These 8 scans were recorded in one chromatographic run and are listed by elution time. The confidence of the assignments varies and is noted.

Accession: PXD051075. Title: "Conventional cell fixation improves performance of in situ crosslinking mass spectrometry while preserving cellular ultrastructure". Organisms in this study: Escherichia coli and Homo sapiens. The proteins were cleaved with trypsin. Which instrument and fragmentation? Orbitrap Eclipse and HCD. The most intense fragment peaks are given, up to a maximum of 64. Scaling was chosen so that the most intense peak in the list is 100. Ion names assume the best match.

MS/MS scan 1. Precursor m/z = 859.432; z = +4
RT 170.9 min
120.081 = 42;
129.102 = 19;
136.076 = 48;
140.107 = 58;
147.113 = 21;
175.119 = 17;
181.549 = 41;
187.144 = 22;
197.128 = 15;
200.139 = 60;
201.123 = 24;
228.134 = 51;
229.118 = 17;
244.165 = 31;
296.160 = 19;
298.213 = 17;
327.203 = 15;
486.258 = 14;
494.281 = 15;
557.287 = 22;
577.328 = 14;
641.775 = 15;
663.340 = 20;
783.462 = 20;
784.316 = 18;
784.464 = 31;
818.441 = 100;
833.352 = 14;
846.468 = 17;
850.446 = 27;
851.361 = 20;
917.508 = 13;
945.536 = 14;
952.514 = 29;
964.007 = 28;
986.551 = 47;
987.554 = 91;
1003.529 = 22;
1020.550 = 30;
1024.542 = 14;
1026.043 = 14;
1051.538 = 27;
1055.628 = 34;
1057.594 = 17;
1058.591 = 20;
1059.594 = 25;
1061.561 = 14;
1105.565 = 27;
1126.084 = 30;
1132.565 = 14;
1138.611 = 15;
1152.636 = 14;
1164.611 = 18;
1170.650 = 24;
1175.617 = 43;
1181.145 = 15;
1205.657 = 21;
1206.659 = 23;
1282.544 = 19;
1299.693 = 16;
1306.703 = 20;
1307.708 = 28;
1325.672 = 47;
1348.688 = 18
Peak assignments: 147.113 is y1 +K | 577.328 is y5 | 818.441 is y8 +PGS | 917.508 is y9 +V | 850.446 is y15^2 | 964.007 is y17^2 +NI | 1020.550 is y18^2 +I | 201.123 is b2 +VT | 851.361 is b7 | 1282.544 is b11 | 129.102 is y1-18 | 1164.611 is y11-18 | 833.352 is b7-18 | 120.081 is immonium F | 136.076 is immonium Y
Likeliest peptide: VTYC(+57.02)PTEPGNYIINIK(+56.03)FADQHVPGSPFSVK (doubtful)

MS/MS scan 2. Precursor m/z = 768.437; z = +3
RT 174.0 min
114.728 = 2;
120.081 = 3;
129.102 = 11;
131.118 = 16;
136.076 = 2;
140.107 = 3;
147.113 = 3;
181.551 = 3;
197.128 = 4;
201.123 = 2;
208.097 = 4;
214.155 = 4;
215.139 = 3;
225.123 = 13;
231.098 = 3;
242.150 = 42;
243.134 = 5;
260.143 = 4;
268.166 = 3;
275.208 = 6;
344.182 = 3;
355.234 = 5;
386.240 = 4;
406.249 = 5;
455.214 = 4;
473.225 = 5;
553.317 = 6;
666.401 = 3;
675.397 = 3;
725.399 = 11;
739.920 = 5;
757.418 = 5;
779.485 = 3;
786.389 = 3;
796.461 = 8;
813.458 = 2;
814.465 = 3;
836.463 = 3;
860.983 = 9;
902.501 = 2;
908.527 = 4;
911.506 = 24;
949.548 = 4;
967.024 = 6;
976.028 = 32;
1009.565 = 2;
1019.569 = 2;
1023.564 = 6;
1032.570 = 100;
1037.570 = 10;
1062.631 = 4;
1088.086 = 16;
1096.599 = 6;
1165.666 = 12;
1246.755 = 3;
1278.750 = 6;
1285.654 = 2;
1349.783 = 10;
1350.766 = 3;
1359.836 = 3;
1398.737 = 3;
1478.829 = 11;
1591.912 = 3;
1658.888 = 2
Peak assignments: 147.113 is y1 +K | 386.240 is y4 +PAA | 836.463 is y8 | 949.548 is y9 +L | 1062.631 is y10 +L | 1246.755 is y11 +K(+56.03) | 1359.836 is y12 +L | 1009.565 is y19^2 | 129.102 is y1-18 | 201.123 is y2-17 | 268.166 is b3-18
Likeliest peptide: ATISNDGATILK(+56.03)LLDVVHPAAK (tentative)

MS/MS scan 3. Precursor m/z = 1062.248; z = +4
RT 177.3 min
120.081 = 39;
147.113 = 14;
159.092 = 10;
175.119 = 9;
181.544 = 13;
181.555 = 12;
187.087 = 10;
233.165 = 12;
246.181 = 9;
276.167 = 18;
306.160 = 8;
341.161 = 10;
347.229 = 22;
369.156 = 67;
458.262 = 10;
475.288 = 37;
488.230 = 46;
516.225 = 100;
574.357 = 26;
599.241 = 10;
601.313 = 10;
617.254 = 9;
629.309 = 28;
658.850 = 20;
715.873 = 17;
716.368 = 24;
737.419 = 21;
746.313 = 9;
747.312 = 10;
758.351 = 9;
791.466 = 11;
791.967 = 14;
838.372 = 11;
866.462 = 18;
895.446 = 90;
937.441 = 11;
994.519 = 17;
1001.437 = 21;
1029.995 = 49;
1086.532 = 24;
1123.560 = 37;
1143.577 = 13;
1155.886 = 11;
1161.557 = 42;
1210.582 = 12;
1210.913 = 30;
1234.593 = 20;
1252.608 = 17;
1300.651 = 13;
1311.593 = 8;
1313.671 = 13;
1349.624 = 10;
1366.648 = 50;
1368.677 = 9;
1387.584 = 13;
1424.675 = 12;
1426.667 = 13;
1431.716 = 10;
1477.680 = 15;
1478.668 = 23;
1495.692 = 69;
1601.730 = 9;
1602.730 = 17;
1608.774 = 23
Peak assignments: 175.119 is y1 +R | 276.167 is y2 +T | 658.850 is y12^2 | 715.873 is y13^2 +N | 895.446 is y16^2 +PFD | 1029.995 is y19^2 +PGD | 1086.532 is y20^2 +L | 1368.677 is y24^2 | 1161.557 is y30^3 | 1210.582 is y31^3 +F | 617.254 is b7 | 599.241 is b7-18 | 746.313 is b8-18 | 747.312 is int PQC(+57.02)VFD | 120.081 is immonium F | 159.092 is immonium W | 716.368 is y13^2 M+1 | 1210.913 is y31^3 M+1
Likeliest peptide: SN(+0.98)TGGQAFPQC(+57.02)VFDHWQILPGDPFDNSSRPSQVVAETR (leaning); SNTGGQ(+0.98)AFPQC(+57.02)VFDHWQILPGDPFDNSSRPSQVVAETR (doubtful)

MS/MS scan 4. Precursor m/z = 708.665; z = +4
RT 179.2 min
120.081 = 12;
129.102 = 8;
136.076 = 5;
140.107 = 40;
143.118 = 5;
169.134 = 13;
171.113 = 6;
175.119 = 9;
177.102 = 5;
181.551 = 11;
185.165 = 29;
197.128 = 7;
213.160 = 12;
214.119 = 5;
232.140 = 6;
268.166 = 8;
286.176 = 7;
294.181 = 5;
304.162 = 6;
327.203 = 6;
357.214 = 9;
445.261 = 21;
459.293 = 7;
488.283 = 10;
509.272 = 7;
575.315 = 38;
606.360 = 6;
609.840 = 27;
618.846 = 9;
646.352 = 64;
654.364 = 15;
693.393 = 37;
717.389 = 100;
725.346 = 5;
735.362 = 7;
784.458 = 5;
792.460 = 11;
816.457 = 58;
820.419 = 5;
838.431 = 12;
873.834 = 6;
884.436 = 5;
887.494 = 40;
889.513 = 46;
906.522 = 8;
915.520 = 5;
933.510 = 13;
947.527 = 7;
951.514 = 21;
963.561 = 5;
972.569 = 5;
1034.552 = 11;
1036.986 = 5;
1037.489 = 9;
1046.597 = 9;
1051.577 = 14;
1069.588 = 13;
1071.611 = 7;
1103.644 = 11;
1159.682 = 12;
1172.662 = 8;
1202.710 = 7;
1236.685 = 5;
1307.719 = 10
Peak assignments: 459.293 is y4 | 606.360 is y5 +F | 693.393 is y6 +S | 792.460 is y7 +V | 889.513 is y8 +P | 445.261 is y8^2 | 1103.644 is y10 +TL | 1202.710 is y11 +V | 873.834 is y23^3 | 213.160 is b2 +LV | 327.203 is b3 +N | 933.510 is b8 | 1046.597 is b9 +L | 1159.682 is b10 +L | 915.520 is b16^2 | 129.102 is y1-18 | 906.522 is b16-18^2 | 963.561 is b17-17^2 | 185.165 is a2 | 357.214 is int N(+0.98)KL | 120.081 is immonium F
Likeliest peptide: LVNLQHLDLLNN(+0.98)KLVTLPVSFAQLK (tentative); LVNLQHLDLLN(+0.98)NKLVTLPVSFAQLK (tentative)

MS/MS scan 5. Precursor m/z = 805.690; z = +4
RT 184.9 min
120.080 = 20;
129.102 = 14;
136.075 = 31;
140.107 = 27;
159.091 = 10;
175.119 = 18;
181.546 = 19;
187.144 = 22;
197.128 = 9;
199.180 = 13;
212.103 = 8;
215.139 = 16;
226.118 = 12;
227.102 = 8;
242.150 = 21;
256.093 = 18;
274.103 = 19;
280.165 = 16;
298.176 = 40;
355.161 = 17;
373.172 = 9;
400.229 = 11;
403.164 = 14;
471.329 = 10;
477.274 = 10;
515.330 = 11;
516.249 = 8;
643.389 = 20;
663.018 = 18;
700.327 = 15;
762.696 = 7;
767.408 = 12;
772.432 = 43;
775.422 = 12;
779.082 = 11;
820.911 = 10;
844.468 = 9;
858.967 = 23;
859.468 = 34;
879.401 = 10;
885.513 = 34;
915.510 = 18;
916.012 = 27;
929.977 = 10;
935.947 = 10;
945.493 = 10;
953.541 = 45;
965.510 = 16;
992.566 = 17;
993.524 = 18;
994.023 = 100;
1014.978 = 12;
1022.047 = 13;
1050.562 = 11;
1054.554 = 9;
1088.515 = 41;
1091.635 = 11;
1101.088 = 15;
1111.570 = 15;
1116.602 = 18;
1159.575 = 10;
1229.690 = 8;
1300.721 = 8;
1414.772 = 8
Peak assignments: 175.119 is y1 +R | 515.330 is y4 +NLI | 643.389 is y5 +Q | 772.432 is y6 +E | 885.513 is y7 +L | 844.468 is y13^2 | 700.327 is b6 | 858.967 is b15^2 | 915.510 is b16^2 +L | 1054.554 is b18^2 +YD | 1111.570 is b19^2 +N | 779.082 is b20^3 +L | 136.075 is immonium Y | 859.468 is b15^2 M+1 | 916.012 is b16^2 M+1
Likeliest peptide: AELRDDPIISTHLAK(+56.03)LYDNLLEQNLIR (doubtful)

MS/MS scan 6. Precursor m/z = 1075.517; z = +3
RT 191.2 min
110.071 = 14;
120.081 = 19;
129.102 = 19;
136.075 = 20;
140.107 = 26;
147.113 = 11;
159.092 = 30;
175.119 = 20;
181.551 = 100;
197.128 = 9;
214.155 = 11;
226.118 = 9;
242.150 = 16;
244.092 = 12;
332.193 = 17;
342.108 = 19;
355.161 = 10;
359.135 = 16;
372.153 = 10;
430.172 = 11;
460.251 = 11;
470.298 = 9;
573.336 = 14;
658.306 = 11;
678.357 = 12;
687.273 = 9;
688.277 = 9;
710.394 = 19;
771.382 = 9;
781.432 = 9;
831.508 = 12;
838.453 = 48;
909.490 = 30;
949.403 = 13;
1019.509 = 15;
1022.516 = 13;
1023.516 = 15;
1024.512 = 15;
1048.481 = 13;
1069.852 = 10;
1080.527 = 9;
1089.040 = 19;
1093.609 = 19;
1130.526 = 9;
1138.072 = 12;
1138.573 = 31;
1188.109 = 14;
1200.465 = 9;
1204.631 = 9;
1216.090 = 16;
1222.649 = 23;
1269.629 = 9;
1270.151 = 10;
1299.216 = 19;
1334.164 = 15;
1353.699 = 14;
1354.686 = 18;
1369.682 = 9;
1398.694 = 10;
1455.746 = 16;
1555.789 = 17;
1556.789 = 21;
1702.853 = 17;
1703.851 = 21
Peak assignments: 147.113 is y1 +K | 332.193 is y4 +GGA | 460.251 is y5 +Q | 573.336 is y6 +L | 710.394 is y7 +H | 781.432 is y8 +A | 838.453 is y9 +G | 909.490 is y10 +A | 1354.686 is y13 +MEK(+57.02) | 1455.746 is y14 +T | 1556.789 is y15 +T | 1703.851 is y16 +F | 1024.512 is y20^2 | 1089.040 is y21^2 +E | 1138.573 is y22^2 +V | 1188.109 is y23^2 +V | 1269.629 is y24^2 +Y | 1334.164 is y25^2 +E | 1369.682 is y26^2 +A | 359.135 is b3 +WGD | 430.172 is b4 +A | 687.273 is b7 +GAE | 949.403 is b9 +YV | 1048.481 is b10 +V | 129.102 is y1-18 | 1080.527 is y21-17^2 | 1069.852 is prec-17^3 | 214.155 is int LQ-28 | 242.150 is int LQ | 244.092 is int GDA | 110.071 is immonium H | 120.081 is immonium F | 136.075 is immonium Y | 159.092 is immonium W
Likeliest peptide: WGDAGAEYVVESTGVFTTMEK(+57.02)AGAHLQGGAK (tentative); WGDAGAEYVVESTGVFTTME(+57.02)KAGAHLQGGAK (doubtful); WGDAGAEYVVESTGVFTTM(+57.02)EKAGAHLQGGAK (doubtful)

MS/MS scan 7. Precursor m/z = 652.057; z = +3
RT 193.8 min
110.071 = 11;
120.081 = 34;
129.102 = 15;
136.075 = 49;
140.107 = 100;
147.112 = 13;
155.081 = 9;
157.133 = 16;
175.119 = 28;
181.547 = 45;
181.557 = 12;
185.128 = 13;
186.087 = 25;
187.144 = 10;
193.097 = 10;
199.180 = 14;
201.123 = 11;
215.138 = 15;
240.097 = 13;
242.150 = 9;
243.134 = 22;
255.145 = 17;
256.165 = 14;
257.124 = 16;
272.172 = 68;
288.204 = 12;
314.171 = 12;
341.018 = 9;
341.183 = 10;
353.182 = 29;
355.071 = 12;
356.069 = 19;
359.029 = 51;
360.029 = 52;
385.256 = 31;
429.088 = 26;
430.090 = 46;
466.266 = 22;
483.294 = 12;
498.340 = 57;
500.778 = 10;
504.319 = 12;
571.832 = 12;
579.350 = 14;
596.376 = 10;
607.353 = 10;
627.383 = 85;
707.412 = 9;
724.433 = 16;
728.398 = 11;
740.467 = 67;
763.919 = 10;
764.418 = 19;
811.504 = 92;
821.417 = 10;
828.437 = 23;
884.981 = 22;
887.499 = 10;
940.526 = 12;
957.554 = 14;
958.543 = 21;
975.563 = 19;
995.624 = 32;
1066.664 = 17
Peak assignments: 175.119 is y1 +R | 272.172 is y2 +P | 385.256 is y3 +I | 498.340 is y4 +I | 627.383 is y5 +E | 740.467 is y6 +L | 811.504 is y7 +A | 995.624 is y8 +K(+56.03) | 1066.664 is y9 +A | 257.124 is b2 +QQ | 483.294 is b4 +LL | 596.376 is b5 +I | 724.433 is b7 +GA | 887.499 is b8 +Y | 958.543 is b9 +A | 571.832 is b10^2 +K(+56.03) | 607.353 is b11^2 +A | 255.145 is y2-17 | 240.097 is b2-17 | 353.182 is b3-17 | 466.266 is b4-17 | 579.350 is b5-17 | 707.412 is b7-17 | 940.526 is b9-18 | 157.133 is int AL-28 | 185.128 is int AL | 215.138 is int LE-28 | 242.150 is int QL | 243.134 is int LE | 256.165 is int AK(+56.03) | 314.171 is int ALE | 136.075 is immonium Y
Likeliest peptide: QQLLIGAYAK(+56.03)ALEIIPR isolated at M+1 (fairly confident)
PTMs: propionylation on K10 | Theoretical neutral mass: 1952.1459 Da | Matched intensity: 55% | Cleavages seen: 13 of 16

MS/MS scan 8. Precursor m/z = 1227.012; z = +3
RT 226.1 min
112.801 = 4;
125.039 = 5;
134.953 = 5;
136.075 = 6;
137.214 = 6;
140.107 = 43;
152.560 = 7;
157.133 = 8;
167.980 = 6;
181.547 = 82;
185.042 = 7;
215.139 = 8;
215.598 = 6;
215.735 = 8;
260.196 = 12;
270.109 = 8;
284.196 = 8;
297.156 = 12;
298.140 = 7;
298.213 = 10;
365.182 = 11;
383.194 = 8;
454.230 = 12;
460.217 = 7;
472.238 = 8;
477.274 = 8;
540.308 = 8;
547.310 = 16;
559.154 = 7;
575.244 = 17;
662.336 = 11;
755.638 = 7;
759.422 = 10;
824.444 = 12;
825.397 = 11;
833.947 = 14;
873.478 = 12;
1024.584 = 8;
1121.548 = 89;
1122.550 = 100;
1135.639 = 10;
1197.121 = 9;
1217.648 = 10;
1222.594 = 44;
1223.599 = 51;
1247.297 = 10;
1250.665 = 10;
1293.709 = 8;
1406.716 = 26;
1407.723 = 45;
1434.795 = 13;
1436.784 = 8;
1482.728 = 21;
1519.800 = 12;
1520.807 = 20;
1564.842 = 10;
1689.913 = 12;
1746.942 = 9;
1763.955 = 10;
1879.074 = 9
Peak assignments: 260.196 is y2 +LK | 547.310 is y5 +ASE | 662.336 is y6 +D | 825.397 is y7 +Y | 1121.548 is y10 +PAQ | 1222.594 is y11 +T | 1406.716 is y12 +K(+56.03) | 1519.800 is y13 +L | 1689.913 is y15 +GL | 472.238 is b5 | 1434.795 is b14 | 1763.955 is b17 +ETV | 383.194 is b4-18 | 454.230 is b5-18 | 1746.942 is b17-17 | 873.478 is b17-18^2 | 215.139 is a2 | 284.196 is int ILG | 297.156 is int PAQ | 460.217 is int PAQY | 575.244 is int PAQYD | 136.075 is immonium Y | 1122.550 is y10 M+1 | 1223.599 is y11 M+1 | 1407.723 is y12 M+1 | 1520.807 is y13 M+1
Likeliest peptide: ELASALK(+56.03)SALSGHLETVILGLLK(+56.03)TPAQYDASELK (doubtful)